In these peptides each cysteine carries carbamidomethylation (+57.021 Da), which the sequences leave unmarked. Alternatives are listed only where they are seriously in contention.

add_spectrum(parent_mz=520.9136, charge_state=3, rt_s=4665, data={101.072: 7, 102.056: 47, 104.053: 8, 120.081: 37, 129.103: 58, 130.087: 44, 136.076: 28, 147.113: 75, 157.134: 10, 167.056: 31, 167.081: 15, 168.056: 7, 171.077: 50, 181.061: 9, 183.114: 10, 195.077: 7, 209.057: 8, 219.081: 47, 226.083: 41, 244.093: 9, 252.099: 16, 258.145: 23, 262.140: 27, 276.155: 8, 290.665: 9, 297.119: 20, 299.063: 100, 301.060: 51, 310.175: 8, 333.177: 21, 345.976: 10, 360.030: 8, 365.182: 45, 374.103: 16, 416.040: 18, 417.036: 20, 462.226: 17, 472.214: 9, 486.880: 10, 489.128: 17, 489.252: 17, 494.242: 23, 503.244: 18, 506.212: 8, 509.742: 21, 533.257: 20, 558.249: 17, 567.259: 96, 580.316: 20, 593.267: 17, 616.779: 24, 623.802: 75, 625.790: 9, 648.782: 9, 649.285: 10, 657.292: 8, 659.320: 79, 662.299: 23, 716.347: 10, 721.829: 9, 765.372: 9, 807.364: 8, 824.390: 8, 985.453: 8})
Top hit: ENAIDRAEQ(+0.98)AEADK, 50%; ENALDRAEQ(+0.98)AEADK, 50%
Leucine and isoleucine cannot be told apart here.
Fragment ions for the leading candidate: 147.113 is y1 | 262.140 is y2 | 333.177 is y3 | 533.257 is y5 | 662.299 is y6 | 509.742 is y9²⁺ | 567.259 is y10²⁺ | 623.802 is y11²⁺ | 659.320 is y12²⁺ | 716.347 is y13²⁺ | 244.093 is b2 | 129.103 is y1-H2O | 130.087 is y1-NH3 | 558.249 is y10-H2O²⁺ | 226.083 is b2-H2O | 297.119 is b3-H2O | 102.056 is a1 | 472.214 is internal-DRAE

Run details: The sample was obtained from Homo sapiens. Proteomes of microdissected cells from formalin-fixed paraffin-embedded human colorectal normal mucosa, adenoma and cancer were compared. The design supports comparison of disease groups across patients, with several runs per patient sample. Experimental condition: material: colorectal tissue, microdissected cells (FFPE); clinical group: normal mucosa. For digestion, trypsin was used. Fragmentation was carried out by HCD.